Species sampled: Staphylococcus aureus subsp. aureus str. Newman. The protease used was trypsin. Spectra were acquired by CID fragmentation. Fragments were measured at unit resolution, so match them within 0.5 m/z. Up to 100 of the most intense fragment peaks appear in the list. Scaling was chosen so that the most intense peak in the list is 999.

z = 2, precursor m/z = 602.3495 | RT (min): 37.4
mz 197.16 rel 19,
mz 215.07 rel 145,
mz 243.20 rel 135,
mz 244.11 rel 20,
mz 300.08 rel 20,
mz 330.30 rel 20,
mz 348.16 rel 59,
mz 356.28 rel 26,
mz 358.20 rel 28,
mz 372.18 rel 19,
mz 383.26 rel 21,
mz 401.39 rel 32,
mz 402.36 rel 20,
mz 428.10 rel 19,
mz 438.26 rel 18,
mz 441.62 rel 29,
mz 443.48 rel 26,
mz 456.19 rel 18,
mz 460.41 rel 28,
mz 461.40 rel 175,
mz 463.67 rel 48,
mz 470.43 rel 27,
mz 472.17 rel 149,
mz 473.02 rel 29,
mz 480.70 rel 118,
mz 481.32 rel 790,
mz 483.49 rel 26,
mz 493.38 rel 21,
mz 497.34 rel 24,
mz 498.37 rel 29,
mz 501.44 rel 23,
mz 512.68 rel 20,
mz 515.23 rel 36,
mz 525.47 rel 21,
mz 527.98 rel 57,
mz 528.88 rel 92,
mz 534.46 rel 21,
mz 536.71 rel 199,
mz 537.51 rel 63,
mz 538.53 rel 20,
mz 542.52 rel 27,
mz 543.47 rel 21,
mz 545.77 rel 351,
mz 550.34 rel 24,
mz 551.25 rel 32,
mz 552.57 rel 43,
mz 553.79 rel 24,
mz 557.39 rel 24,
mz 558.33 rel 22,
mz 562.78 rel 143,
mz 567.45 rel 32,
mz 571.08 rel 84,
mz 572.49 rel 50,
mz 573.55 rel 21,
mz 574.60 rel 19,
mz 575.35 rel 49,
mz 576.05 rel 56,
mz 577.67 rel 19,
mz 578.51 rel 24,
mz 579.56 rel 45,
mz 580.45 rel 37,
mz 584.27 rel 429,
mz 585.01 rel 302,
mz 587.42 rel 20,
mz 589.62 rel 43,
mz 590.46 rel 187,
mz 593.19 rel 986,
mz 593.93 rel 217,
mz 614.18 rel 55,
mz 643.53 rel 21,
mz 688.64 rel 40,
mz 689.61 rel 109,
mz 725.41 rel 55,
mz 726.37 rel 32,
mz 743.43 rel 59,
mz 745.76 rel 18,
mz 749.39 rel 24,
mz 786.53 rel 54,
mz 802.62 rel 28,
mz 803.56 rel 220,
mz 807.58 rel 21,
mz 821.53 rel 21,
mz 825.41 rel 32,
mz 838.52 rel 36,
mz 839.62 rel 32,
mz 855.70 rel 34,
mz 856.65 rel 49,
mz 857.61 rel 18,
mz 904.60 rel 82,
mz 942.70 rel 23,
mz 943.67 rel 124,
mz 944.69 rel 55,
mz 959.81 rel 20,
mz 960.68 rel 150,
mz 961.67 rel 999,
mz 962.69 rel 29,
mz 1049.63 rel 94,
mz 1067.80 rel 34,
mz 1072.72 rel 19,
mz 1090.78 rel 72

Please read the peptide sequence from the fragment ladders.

At charge 2+, a precursor m/z of 602.3495 gives a neutral mass of 1202.684 Da.

Start at 19.018 (water plus a proton) and follow the y series from the C-terminus:
y? 461.40: +442.38 = a gap (residues unknown)
y? 590.46: +129.06 = E
y? 689.61: +99.15 = V
y? 803.56: +113.95 = N
y? 904.60: +101.04 = T
y? 961.67: +57.07 = G
Step from the final y ion to the whole peptide (MH+): 242.02 = a gap, perhaps E + L/I, or K/Q + N

Start at 1.007 (a proton) and follow the b series from the N-terminus:
b2 243.20: +242.19 = a gap, perhaps E + L/I, or K/Q + N
b4 401.39: +158.19 = a gap, perhaps A + S, or G + T
b5 515.23: +113.84 = N
b7 743.43: +228.20 = a gap, perhaps D + L/I, or E + V, or M + P, or N + N
b8 856.65: +113.22 = L/I
b? 1049.63: +192.98 = a gap (residues unknown)
Between the last b ion and the whole peptide (MH+ - H2O): 136.05 = a gap (residues unknown)

These steps get as far as <242.19>GTNVEL<192.98><136.05>, leaving the gaps open. Leu and Ile weigh the same, so both are written L.

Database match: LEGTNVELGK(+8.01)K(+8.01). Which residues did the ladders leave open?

LE weighs 242.127, for the gap of 242.19.
GK(+8.01) weighs 193.131, for the gap of 192.98.
K(+8.01) weighs 136.109, for the gap of 136.05.
Whole peptide: calculated 1202.684 Da, measured 1202.684.

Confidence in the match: 0.99
Matched peaks: 215.07 a2 | 243.20 b2 | 383.26 b4-H2O | 401.39 b4 | 443.48 y4-H2O | 461.40 y4 | 481.32 y9++ | 497.34 b5-H2O | 498.37 b5-NH3 | 515.23 b5 | 545.77 y10++ | 572.49 y5-H2O | 573.55 y5-H2O isotope | 590.46 y5 | 593.19 prec-H2O++ | 689.61 y6 | 725.41 b7-H2O | 743.43 b7 | 786.53 y7-NH3 | 803.56 y7 | 838.52 b8-H2O | 856.65 b8 | 857.61 b8 isotope | 904.60 y8 | 943.67 y9-H2O | 961.67 y9 | 962.69 y9 isotope | 1049.63 b10